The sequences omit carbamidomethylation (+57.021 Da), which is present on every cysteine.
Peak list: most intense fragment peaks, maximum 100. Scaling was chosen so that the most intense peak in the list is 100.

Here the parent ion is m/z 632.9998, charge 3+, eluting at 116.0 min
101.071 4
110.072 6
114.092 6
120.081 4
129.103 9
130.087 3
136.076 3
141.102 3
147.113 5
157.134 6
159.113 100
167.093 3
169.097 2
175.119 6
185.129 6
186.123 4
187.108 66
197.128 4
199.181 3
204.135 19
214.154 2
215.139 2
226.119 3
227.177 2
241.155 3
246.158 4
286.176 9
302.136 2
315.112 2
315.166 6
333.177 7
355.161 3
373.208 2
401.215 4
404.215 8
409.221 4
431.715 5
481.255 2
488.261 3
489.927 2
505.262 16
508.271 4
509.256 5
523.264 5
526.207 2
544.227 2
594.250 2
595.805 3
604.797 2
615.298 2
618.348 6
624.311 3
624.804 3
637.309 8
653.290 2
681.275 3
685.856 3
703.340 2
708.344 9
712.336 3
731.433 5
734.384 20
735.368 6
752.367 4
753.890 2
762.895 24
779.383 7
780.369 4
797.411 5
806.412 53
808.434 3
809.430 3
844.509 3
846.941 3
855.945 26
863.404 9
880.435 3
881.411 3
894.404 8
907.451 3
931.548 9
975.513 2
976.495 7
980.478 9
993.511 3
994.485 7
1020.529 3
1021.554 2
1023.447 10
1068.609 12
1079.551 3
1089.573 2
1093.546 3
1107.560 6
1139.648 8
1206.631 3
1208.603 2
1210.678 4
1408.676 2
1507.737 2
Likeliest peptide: SVVSGPCAAHSLLITAEGK (99%)
Formula: C81H137N23O27S | Calculated monoisotopic mass: 1895.9775 Da | Precursor error: +0.0 ppm | Intensity explained: 65% | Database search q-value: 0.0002 | Neutral mass: 1895.978 Da | Order taken from the database: S1-V2
Identified fragments:
- 110.072: imm(H)
- 129.103: y1-18
- 130.087: y1-17
- 147.113: y1
- 159.113: a2
- 167.093: y3^2
- 169.097: b2-18
- 186.123: y2-18
- 187.108: b2
- 197.128: internal IT-18
- 199.181: internal LL-28
- 204.135: y2
- 215.139: internal IT
- 227.177: internal LL
- 286.176: b3
- 302.136: internal TAE
- 315.112: internal GPC
- 315.166: y3-18
- 333.177: y3
- 373.208: b4
- 404.215: y4
- 409.221: internal AHSL
- 505.262: y5
- 618.348: y6
- 685.856: y13^2
- 731.433: y7
- 734.384: y14^2
- 753.890: y15-18^2
- 762.895: y15^2
- 797.411: y16-18^2
- 806.412: y16^2
- 844.509: y8
- 846.941: y17-18^2
- 855.945: y17^2
- 931.548: y9
- 1068.609: y10
- 1139.648: y11
- 1210.678: y12

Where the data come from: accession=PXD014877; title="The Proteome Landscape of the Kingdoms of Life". A survey of the proteomes of about 100 taxonomically diverse organisms from all kingdoms of life (bacteria, archaea, protists, fungi, plants, animals), measured with one standardized workflow using a microstructured chromatography column. Eukaryotic digests were split into 8 high-pH reversed-phase fractions, while prokaryotes were measured as single runs. The data are used to compare proteome composition across species and to train peptide property prediction. Recorded for this sample: organism: Gallus gallus; fraction: high-pH fraction 7. Digestion of the proteins employed trypsin. Precursors were fragmented using HCD; instrument: Q Exactive.